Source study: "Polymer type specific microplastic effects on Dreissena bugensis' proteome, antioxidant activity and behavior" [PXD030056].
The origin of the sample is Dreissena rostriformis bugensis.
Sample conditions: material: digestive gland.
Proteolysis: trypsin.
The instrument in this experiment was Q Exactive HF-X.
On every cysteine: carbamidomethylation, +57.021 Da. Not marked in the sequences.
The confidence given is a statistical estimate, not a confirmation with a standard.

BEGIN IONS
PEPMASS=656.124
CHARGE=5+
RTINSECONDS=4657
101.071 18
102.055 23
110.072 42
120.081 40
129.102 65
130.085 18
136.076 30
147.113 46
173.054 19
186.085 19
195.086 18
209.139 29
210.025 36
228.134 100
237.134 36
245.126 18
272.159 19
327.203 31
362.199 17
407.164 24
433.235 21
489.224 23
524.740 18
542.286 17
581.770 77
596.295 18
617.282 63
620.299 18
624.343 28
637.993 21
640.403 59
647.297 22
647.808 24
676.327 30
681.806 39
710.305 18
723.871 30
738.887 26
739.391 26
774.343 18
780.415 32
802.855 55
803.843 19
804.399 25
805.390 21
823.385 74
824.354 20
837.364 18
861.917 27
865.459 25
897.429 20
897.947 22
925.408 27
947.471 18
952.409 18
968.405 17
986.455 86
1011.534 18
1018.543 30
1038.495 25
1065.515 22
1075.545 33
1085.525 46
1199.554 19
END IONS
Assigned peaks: 147.113 (y1 +K), 362.199 (y3 +SQ), 433.235 (y4 +A), 596.295 (y5 +Y), 1018.543 (y9), 723.871 (y13 2+), 780.415 (y14 2+ +L), 865.459 (y16 2+ +GI), 195.086 (b2 +HG), 407.164 (b4 +PD), 489.224 (b9 2+), 524.740 (b10 2+ +A), 581.770 (b11 2+ +N), 617.282 (b12 2+ +A), 681.806 (b13 2+ +E), 710.305 (b14 2+ +G), 774.343 (b15 2+ +Q), 802.855 (b16 2+ +G), 129.102 (y1-H2O), 130.085 (y1-NH3), 1085.525 (b21-H2O 2+), 101.071 (immonium Q), 102.055 (immonium E), 110.072 (immonium H), 136.076 (immonium Y)
First choice: HGPDIRADDANAEGQGILTQQAATHIYASQK
Probability correct: 0.99
Modifications: none
Elemental formula: C138H218N44O49
Explained intensity: 42%
Bonds covered: 17 of 30
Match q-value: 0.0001
Source protein: Uncharacterized protein (DPMN_074710, A0A9D3YKC3)
Residues: 90-120
Measured neutral mass: 3275.584 Da